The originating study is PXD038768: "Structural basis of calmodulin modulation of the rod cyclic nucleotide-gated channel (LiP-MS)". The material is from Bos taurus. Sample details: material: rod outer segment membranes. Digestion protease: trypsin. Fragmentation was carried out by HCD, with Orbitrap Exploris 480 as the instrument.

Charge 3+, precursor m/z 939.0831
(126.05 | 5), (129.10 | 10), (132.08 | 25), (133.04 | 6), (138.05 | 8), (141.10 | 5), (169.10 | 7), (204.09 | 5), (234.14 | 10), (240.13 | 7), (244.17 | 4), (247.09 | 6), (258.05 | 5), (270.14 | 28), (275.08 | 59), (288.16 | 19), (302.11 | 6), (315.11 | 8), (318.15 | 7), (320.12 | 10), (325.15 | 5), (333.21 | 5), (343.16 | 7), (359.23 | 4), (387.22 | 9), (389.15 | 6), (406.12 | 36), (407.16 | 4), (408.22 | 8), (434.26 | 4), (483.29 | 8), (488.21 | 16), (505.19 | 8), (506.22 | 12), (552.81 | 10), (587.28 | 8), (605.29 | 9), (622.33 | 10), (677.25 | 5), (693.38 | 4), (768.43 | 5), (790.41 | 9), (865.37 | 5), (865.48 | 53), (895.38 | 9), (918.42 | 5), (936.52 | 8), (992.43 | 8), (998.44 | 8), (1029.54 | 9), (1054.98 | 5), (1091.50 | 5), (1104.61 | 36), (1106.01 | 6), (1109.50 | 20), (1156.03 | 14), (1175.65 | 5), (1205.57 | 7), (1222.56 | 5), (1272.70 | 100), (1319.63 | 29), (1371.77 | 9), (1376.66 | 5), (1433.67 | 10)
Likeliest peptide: NC[Carbamidomethyl]MVTTLC[Carbamidomethyl]C[Carbamidomethyl]GK[Carbamidomethyl]NPLGDDEASTTVSK (confidence 75%)
Measured neutral mass: 2814.227 Da
Fragment matches: {"y2": 234.14, "y3": 333.21, "y4": 434.26, "y7": 693.38, "y11": 1109.50, "y13": 1319.63, "y14": 1433.67, "y17^2+": 918.42, "y18^2+": 998.44, "y19^2+": 1054.98, "y21^2+": 1156.03, "y22^2+": 1205.57, "b2": 275.08, "b3": 406.12, "b4": 505.19, "y1-H2O": 129.10, "b2-NH3": 258.05, "a2": 247.09, "int TVS-H2O": 270.14, "int TVS": 288.16, "imm C(cam)": 133.04}